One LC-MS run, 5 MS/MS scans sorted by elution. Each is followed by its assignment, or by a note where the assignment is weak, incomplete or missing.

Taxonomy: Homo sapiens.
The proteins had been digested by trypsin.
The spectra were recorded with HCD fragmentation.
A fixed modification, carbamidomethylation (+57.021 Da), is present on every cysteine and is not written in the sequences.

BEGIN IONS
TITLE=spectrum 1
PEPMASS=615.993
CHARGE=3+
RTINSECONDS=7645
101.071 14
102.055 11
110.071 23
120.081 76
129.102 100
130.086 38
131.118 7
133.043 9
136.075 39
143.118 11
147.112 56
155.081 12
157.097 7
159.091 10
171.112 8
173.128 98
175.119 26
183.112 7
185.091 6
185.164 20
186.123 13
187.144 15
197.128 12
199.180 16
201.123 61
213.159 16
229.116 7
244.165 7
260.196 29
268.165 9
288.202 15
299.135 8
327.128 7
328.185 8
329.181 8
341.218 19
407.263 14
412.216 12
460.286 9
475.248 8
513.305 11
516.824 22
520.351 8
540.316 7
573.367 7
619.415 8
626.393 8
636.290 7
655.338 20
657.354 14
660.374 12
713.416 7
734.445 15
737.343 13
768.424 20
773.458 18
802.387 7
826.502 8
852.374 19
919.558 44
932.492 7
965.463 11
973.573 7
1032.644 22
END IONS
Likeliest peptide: DLKPSNLLIN(deam)TTCDLK
Certainty: uncertain, 50%
Also possible: DLKPSNLLLN(deam)TTCDLK - uncertain, 50%
The I/L forms fit the peaks equally well.
Fragment matches for the leading candidate: y1-H2O at 129.102, y1-NH3 at 130.086, Imm-C(cam) at 133.043, y1 at 147.112, a2 at 201.123, b2 at 229.116, y2 at 260.196, internal PSN at 299.135, internal NLL at 341.218, internal PSNL at 412.216, b6 at 655.338, y6 at 737.343, b7 at 768.424, y7 at 852.374, y8 at 965.463

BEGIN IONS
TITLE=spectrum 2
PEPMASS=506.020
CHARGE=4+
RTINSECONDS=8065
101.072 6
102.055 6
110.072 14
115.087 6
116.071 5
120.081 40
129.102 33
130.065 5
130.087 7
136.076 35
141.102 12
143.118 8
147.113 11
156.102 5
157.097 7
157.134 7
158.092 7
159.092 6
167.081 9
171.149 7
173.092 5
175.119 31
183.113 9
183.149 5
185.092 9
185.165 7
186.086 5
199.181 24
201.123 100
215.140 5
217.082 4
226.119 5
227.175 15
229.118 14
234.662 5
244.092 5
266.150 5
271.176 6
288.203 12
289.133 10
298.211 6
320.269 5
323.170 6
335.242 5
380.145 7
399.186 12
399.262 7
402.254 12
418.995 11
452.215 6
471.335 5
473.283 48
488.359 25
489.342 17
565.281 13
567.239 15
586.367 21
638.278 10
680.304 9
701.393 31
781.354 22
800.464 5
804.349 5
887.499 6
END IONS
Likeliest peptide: ILATPPQ(deam)EDAPSVDIANIR
Certainty: probable, 90%
Also possible: ILATPPQEDAPSVDIANIR with an M+1 precursor - outside chance, 10%
The 1 Da shift has two readings: isotope or deamidation.
Fragment matches for the leading candidate: Imm-E at 102.055, y1-NH3 at 158.092, y1 at 175.119, a2 at 199.181, b2 at 227.175, y2-NH3 at 271.176, y2 at 288.203, b3 at 298.211, internal PSVD at 399.186, b4 at 399.262, y4 at 473.283, y5 at 586.367, y6 at 701.393, y7 at 800.464, y8 at 887.499

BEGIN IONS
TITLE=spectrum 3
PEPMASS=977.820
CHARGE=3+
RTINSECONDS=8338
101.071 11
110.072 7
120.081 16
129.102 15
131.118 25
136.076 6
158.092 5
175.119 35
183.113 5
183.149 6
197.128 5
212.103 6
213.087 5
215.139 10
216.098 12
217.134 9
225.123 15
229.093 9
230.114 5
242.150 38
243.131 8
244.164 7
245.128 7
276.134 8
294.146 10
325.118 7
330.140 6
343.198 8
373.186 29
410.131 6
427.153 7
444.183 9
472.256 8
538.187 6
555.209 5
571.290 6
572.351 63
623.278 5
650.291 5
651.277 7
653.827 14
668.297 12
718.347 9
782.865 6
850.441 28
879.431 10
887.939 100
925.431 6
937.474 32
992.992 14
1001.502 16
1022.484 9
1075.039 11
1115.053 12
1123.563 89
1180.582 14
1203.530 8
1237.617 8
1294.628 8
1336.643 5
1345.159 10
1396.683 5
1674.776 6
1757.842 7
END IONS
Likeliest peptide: IQTNNNPFQVPIEEQRGDYDLNAVR with an M+1 precursor
Certainty: probable, 90%
Fragment matches: Imm-Q at 101.071, Imm-F at 120.081, Imm-Y at 136.076, y1-NH3 at 158.092, y1 at 175.119, internal VP at 197.128, internal NP at 212.103, internal IE-CO at 215.139, internal TN at 216.098, internal PF-CO at 217.134, b2-NH3 at 225.123, internal NN at 229.093, internal QT at 230.114, b2 at 242.150, internal IE at 243.131, internal PF at 245.128, internal FQ at 276.134, internal TNN at 330.140, b3 at 343.198, internal PFQ at 373.186, internal TNNN at 444.183, internal PFQV at 472.256, b5 at 571.290, y5 at 572.351, y11²⁺ at 653.827, b6-NH3 at 668.297, y12²⁺ at 718.347, y13²⁺ at 782.865, y7 at 850.441, y15-NH3²⁺ at 879.431, y15²⁺ at 887.939, y16²⁺ at 937.474, y17-NH3²⁺ at 992.992, y17²⁺ at 1001.502, y9 at 1022.484, y18²⁺ at 1075.039, y19-NH3²⁺ at 1115.053, y19²⁺ at 1123.563, y20²⁺ at 1180.582, y21²⁺ at 1237.617, y22²⁺ at 1294.628, y23-NH3²⁺ at 1336.643, y23²⁺ at 1345.159, y15-NH3 at 1757.842

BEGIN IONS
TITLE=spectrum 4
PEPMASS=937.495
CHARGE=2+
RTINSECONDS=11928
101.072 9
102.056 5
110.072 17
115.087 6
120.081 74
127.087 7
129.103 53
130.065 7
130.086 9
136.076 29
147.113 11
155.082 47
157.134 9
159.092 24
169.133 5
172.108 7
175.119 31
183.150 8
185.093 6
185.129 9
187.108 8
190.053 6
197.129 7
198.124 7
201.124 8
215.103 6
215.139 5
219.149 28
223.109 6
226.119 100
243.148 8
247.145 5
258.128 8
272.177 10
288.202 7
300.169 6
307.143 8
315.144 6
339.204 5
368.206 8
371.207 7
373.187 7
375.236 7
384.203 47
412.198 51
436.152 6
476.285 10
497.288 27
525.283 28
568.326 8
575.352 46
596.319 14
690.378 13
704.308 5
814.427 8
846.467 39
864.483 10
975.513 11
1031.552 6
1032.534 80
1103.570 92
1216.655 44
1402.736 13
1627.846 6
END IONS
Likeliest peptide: FVPGAWLAGEGVDVTSLR
Certainty: secure, 99%
Fragment matches: Imm-E at 102.056, Imm-F at 120.081, internal PG-CO at 127.087, internal PG at 155.082, internal LA-CO at 157.134, Imm-W at 159.092, internal VP-CO at 169.133, y1 at 175.119, internal LA at 185.129, internal VD-CO at 187.108, internal VP at 197.129, internal VT at 201.124, internal VD at 215.103, a2 at 219.149, internal PGA at 226.119, b2 at 247.145, internal WL-CO at 272.177, y2 at 288.202, internal WL at 300.169, internal GAW at 315.144, internal AWL at 371.207, y3 at 375.236, internal PGAW at 412.198, y4 at 476.285, internal PGAWL at 525.283, y5 at 575.352, internal PGAWLA at 596.319, y6 at 690.378, y16²⁺ at 814.427, y8 at 846.467, y9 at 975.513, y10 at 1032.534, y11 at 1103.570, y12 at 1216.655, y13 at 1402.736, y16 at 1627.846

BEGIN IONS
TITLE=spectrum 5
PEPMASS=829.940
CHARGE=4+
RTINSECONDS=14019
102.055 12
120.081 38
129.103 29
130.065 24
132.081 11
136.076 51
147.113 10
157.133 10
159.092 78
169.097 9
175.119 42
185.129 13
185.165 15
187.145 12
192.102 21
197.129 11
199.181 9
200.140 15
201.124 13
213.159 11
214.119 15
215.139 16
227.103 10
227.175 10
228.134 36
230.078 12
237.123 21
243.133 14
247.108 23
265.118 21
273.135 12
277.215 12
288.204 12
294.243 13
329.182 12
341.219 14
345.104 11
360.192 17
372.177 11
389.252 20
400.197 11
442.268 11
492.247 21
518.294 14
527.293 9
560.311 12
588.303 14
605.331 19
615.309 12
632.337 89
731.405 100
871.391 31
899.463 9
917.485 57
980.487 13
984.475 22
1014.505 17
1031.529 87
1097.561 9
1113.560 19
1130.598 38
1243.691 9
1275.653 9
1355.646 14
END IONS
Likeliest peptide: YTLNILEEIGGGQKVNDDIIVNWVNETLR with an M+1 precursor
Certainty: probable, 90%
Fragment matches: Imm-E at 102.055, Imm-Y at 136.076, Imm-W at 159.092, y1 at 175.119, internal IV-CO at 185.165, internal TL-CO at 187.145, internal TL-H2O at 197.129, internal IL-CO at 199.181, internal LN-CO at 200.140, internal IV at 213.159, internal VN at 214.119, internal TL at 215.139, internal IL at 227.175, internal LN at 228.134, internal ND at 230.078, a2 at 237.123, internal LE at 243.133, b2-H2O at 247.108, b2 at 265.118, y2 at 288.204, internal TLN at 329.182, internal LNI at 341.219, internal NDD at 345.104, b3-H2O at 360.192, internal LEE at 372.177, y3 at 389.252, internal VNW at 400.197, internal TLNI at 442.268, b4 at 492.247, y4 at 518.294, b5-NH3 at 588.303, b5 at 605.331, y5-NH3 at 615.309, y5 at 632.337, y6 at 731.405, y7 at 917.485, b18²⁺ at 980.487, y8-NH3 at 1014.505, y8 at 1031.529, y9-NH3 at 1113.560, y9 at 1130.598, y10 at 1243.691